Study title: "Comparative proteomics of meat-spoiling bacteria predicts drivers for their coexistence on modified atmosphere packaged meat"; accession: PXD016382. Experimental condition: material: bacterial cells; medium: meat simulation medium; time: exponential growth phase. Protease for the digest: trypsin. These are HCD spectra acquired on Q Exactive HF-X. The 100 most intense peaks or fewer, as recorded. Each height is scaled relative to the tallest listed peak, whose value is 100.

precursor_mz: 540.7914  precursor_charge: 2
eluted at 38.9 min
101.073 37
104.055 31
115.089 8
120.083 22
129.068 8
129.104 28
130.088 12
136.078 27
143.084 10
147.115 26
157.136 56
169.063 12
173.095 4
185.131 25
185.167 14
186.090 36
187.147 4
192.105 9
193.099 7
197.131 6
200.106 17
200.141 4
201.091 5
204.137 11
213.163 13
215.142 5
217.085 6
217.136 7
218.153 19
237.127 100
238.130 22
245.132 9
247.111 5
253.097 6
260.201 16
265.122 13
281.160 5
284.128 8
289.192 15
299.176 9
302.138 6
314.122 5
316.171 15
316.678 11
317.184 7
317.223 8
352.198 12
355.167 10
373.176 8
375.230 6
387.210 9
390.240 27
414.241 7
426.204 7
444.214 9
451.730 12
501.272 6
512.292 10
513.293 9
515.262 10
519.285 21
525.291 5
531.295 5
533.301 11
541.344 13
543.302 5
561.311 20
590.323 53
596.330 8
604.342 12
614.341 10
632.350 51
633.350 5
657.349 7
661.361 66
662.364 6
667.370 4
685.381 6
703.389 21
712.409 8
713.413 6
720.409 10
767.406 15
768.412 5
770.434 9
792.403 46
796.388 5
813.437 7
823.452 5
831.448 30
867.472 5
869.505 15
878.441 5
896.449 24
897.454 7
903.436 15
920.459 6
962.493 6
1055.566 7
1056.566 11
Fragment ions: 147.12 (y1+ +K) | 204.14 (y2+ +G) | 317.22 (y3+ +L) | 533.30 (y5+ +SE) | 604.34 (y6+ +A) | 767.41 (y7+ +Y) | 896.45 (y8+ +E) | 185.13 (b2+ +AI) | 129.10 (y1-H2O+) | 130.09 (y1-NH3+) | 878.44 (y8-H2O+) | 157.14 (a2+) | 136.08 (immonium Y) | 768.41 (y7+ isotope) | 897.45 (y8+ isotope)
Candidates: {"AIEYASELGK": 0.99}
Monoisotopic mass: 1079.5499 Da | Mass error: +17.0 ppm | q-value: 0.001 | Observed mass: 1079.568 Da | Stretches of unproven order: A1-I2, S6-E7
Apparently also in the isolation window: TYGQLSQQSLHDLK [z=3] - 260.20 (y2+) | 265.12 (b2+) | 375.23 (y3+) | 512.29 (y4+) | 712.41 (y6+) | 1055.57 (y9+)